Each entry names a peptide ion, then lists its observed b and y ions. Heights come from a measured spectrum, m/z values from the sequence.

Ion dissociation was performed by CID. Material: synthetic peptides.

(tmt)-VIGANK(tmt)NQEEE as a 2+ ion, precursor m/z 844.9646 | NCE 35
329.239	21	b1
442.323	23	b2
499.344	7	b3
521.345	9	b6++
534.204	1	y4
570.381	8	b4
578.366	15	b7++
624.307	2	y9++
642.395	24	b8++
648.247	2	y5
680.849	6	y10++
684.424	14	b5
706.917	77	b9++
771.438	100	b10++
1005.505	9	y6
1041.682	7	b6
1119.548	12	y7
1155.725	4	b7
1190.585	7	y8
1247.607	34	y9
1360.691	34	y10

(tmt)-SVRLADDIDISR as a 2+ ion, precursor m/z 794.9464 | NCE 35
262.151	1	y2
317.202	2	b1
375.235	62	y3
416.271	2	b2
436.264	4	b6++
490.262	4	y4
493.777	9	b7++
550.319	2	b8++
572.372	4	b3
587.315	3	y10++
603.346	79	y5
607.833	18	b9++
636.849	2	y11++
664.375	5	b10++
685.456	2	b4
707.891	7	b11++
718.373	85	y6
756.493	16	b5
833.400	3	y7
871.520	100	b6
904.437	3	y8
986.547	80	b7
1017.521	6	y9
1099.631	3	b8
1214.658	62	b9
1327.742	3	b10
1414.774	4	b11

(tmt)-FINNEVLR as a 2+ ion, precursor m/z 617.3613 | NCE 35
175.119	6	y1
288.203	4	y2
377.239	35	b1
387.271	45	y3
490.323	22	b2
516.314	5	y4
604.366	17	b3
630.357	7	y5
718.409	23	b4
744.400	31	y6
847.451	100	b5
857.484	54	y7
946.520	76	b6
1059.604	49	b7

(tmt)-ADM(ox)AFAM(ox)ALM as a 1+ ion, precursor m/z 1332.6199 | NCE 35
416.234	29	b2
563.270	5	b3
634.307	9	b4
699.320	2	y6
770.358	1	y7
781.375	25	b5
852.412	33	b6
917.393	9	y8
999.448	29	b7
1032.420	2	y9
1070.485	48	b8
1183.569	100	b9

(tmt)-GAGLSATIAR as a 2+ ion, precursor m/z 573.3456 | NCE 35
175.119	33	y1
246.156	8	y2
287.192	23	b1
358.229	24	b2
359.240	10	y3
394.735	19	y8++
415.250	26	b3
460.288	9	y4
528.334	54	b4
531.325	14	y5
615.366	43	b5
618.357	33	y6
686.403	52	b6
731.441	14	y7
787.451	100	b7
788.462	73	y8
859.500	27	y9
900.535	56	b8
971.572	93	b9

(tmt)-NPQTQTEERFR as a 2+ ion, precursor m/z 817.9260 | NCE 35
322.187	25	y2
344.213	89	b1
441.266	7	b2
478.288	43	y3
569.324	25	b3
607.331	61	y4
646.323	100	y10++
657.336	39	b9++
670.372	18	b4
730.870	46	b10++
736.374	7	y5
798.431	21	b5
837.421	7	y6
899.478	14	b6
965.480	7	y7
1028.521	96	b7
1066.528	14	y8
1157.564	79	b8
1291.639	50	y10
1313.665	14	b9
1460.733	25	b10

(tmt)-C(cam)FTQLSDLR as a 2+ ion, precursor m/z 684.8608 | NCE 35
288.203	55	y2
390.201	5	b1
490.262	4	y4
537.269	4	b2
603.346	2	y5
638.317	7	b3
731.405	2	y6
766.376	11	b4
832.452	4	y7
879.460	9	b5
966.492	4	b6
979.521	7	y8
1081.519	100	b7
1194.603	5	b8

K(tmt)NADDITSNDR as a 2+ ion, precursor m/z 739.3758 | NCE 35
387.203	13	b5++
472.308	40	b2
491.221	7	y4
592.269	13	y5
658.372	80	b4
705.353	100	y6
773.399	87	b5
820.380	73	y7
886.483	20	b6
987.531	13	b7
1006.444	7	y9
1303.633	40	b10

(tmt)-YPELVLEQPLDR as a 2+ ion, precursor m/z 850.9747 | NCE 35
393.234	35	b1
435.738	1	y7++
490.286	3	b2
500.283	8	y4
606.335	3	y10++
619.329	15	b3
628.341	22	y5
654.862	2	y11++
732.413	24	b4
757.384	9	y6
831.481	21	b5
870.468	14	y7
944.565	15	b6
969.536	10	y8
1073.608	29	b7
1082.620	16	y9
1201.667	19	b8
1211.663	3	y10
1308.716	100	y11
1411.803	2	b10
1526.830	17	b11